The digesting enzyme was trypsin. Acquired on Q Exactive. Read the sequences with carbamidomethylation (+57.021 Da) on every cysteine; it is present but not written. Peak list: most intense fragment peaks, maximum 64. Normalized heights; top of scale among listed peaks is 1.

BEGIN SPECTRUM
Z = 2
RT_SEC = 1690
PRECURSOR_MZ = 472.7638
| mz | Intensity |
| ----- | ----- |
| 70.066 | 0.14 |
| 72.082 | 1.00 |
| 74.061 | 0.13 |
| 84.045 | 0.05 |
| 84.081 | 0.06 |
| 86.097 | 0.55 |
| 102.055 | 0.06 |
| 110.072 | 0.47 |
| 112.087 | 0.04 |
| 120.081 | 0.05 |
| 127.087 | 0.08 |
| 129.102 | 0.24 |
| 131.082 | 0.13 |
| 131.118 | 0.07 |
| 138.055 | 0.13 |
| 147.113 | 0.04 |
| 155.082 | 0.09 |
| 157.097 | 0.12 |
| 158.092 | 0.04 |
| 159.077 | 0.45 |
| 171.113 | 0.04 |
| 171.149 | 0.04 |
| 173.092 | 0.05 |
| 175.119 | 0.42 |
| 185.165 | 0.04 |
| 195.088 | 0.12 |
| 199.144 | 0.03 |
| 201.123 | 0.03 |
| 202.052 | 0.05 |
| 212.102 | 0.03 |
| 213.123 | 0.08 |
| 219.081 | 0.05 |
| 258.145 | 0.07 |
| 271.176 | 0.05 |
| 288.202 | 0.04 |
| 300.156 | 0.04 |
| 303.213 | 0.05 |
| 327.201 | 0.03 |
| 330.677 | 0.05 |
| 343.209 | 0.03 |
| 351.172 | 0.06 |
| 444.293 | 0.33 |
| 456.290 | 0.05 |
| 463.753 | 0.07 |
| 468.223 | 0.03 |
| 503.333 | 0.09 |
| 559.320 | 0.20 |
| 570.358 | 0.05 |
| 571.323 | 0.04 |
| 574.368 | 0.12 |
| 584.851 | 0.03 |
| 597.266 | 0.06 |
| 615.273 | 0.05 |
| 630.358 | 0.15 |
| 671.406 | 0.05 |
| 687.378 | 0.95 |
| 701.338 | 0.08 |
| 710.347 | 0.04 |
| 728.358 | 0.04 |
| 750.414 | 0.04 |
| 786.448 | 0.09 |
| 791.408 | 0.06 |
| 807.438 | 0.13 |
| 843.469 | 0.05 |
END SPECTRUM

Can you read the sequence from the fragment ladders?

With a charge of 2+, the precursor at m/z 472.7638 amounts to 943.513 Da as a neutral molecule.

y series, C-terminal end first, starting from the mass of water plus a proton (19.018):
y1 175.119: +156.101 = R
y2 288.202: +113.083 = L/I
y ion 444.293: +156.091 = maybe R, or G + V; order not shown
y ion 559.320: +115.027 = D
y ion 630.358: +71.038 = A
y ion 687.378: +57.020 = G
y ion 786.448: +99.070 = V
y ion 843.469: +57.021 = G
Gap between the last y ion and the whole peptide (MH+): 101.05 = T

Take a proton (1.007) as the start and read the b series from the N-terminus:
b2 159.077: +158.070 = maybe A + S, or G + T; order not shown
b3 258.145: +99.068 = V

Putting the steps together: TGVGAD[156.091 Da]LR. This is not a full sequence. I and L are not distinguished.

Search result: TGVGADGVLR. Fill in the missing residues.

The gap of 156.091 is GV, calculated 156.090.
The peptide's calculated mass is 943.509 Da.

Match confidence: confident
Fragment ions: 175.119: y1, 288.202: y2, 444.293: y4, 559.320: y5, 630.358: y6, 687.378: y7, 786.448: y8, 843.469: y9, 159.077: b2, 258.145: b3, 158.092: y1-NH3, 271.176: y2-NH3, 74.061: a1, 131.082: a2, 463.753: prec-H2O++, 129.102: int GV-CO, 157.097: int GV, 72.082: immonium V, 86.097: immonium L/I, 112.087: immonium R-NH3
Another precursor seems to contribute: EAEREILASIKR, charge 3, m/z 472.27; its peaks: 303.213: y2, 503.333: y4, 574.368: y5, 615.273: b5, 728.358: b6